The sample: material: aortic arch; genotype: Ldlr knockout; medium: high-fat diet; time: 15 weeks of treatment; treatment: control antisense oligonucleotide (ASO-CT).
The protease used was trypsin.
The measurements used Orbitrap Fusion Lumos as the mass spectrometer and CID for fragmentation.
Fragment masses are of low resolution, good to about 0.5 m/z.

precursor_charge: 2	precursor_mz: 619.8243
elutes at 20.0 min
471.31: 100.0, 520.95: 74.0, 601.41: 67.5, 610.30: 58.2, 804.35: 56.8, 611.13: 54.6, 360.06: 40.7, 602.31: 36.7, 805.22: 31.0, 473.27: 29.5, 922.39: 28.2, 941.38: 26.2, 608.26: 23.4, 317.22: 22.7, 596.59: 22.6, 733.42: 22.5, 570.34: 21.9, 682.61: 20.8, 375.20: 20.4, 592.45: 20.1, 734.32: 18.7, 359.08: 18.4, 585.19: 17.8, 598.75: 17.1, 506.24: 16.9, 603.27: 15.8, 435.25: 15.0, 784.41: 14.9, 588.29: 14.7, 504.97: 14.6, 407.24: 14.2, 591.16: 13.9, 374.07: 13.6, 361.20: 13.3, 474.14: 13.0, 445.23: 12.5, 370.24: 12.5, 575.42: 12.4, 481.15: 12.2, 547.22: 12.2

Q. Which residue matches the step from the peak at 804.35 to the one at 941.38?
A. Gap of 137.03 observed, consistent with residue mass 137.06 for histidine (H).

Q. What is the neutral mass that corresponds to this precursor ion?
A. Applying (m/z − 1.00728) × 2 yields 1237.634 Da.

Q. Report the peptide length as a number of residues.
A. The peptide has 12 residues.

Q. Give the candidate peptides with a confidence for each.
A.
1) VVVHAGEDDLGK - 99%

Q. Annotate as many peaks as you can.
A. 317.22 (y3), 547.22 (y5), 733.42 (y7), 804.35 (y8), 941.38 (y9), 471.31 (y9++), 520.95 (y10++), 570.34 (y11++), 435.25 (b4), 506.24 (b5), 922.39 (b9), 407.24 (a4), 805.22 (y8 13C)

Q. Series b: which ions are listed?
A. b4, b5 and b9.

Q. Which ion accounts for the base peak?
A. The peak at m/z 471.31 is y9++: the last 9 residues (HAGEDDLGK), charge 2+.

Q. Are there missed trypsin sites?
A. None present.